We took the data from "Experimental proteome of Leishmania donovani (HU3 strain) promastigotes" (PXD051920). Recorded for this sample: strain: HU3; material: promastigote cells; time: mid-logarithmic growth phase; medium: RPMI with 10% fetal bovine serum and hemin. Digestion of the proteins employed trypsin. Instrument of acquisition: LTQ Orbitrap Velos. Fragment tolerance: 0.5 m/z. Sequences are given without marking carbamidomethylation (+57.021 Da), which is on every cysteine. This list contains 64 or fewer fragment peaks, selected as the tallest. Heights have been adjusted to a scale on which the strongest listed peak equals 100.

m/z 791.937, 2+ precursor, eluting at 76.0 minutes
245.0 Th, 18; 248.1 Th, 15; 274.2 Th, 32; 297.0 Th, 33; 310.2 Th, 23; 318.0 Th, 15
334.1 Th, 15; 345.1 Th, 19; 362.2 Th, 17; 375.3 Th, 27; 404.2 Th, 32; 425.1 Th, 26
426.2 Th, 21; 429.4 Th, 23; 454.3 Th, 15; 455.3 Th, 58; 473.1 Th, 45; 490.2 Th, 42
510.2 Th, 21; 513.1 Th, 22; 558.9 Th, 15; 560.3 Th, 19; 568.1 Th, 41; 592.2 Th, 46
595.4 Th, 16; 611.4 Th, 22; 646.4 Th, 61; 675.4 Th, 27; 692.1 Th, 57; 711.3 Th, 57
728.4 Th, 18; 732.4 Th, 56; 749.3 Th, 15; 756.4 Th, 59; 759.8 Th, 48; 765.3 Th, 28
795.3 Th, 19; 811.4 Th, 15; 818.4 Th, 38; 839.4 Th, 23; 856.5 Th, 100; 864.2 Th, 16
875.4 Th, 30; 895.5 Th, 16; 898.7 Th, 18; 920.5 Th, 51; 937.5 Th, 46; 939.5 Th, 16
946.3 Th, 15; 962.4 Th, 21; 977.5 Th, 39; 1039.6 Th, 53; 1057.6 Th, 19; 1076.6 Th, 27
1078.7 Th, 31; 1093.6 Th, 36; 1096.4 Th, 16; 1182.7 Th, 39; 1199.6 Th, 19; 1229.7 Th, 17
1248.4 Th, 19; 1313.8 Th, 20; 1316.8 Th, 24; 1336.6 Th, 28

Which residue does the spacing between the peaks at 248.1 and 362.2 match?
The spacing comes out at 114.1. That corresponds to asparagine (N), residue mass 114.0.

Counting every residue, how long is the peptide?
Peptide length = 16 residues.

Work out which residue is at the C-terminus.
It is lysine (K).

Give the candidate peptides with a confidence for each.
AAQIAANSPLGVQNTK (confident, 99%)

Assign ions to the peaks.
248.1 (y2), 345.1 (y3-NH3), 362.2 (y3), 455.3 (b5), 490.2 (y4), 646.4 (y6), 756.4 (y15 2+), 839.4 (y8-NH3), 856.5 (y8), 920.5 (b10-NH3), 937.5 (b10), 1057.6 (y10), 1076.6 (b12-NH3), 1093.6 (b12), 1199.6 (y12)

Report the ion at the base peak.
m/z 856.5: y8, the last 8 residues (PLGVQNTK), charge 1+.

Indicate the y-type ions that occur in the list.
y2, y3, y4, y6, y8, y10, y12 and y15.

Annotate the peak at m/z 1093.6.
The annotation at m/z 1093.6 is b12, which stands for the first 12 residues (AAQIAANSPLGV), charge 1+.